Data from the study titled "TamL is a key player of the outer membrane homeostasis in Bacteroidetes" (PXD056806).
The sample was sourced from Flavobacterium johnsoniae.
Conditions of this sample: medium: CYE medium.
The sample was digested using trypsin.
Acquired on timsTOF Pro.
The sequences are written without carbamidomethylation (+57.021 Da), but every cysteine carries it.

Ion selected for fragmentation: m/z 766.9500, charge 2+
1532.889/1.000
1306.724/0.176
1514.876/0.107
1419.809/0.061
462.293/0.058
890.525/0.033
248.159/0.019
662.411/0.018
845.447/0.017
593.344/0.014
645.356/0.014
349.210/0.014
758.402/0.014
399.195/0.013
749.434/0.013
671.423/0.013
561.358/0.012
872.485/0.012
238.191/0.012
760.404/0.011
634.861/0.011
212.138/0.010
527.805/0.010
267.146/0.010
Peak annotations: 248.159 (y2); 349.210 (y3); 462.293 (y4); 561.358 (y5); 634.861 (b12-NH3++); 645.356 (y12-NH3++); 662.411 (y6); 758.402 (b7); 890.525 (y8); 1306.724 (y12); 1419.809 (y13); 1532.889 (parent)
Best hit: LINSSKDLTVLTTK (prob. 99%)
Mods: none
Elemental formula: C67H121N17O23
Calculated monoisotopic mass: 1531.8821 Da
Error: +2.2 ppm
Bond coverage: 9 of 13
Observed mass: 1531.885 Da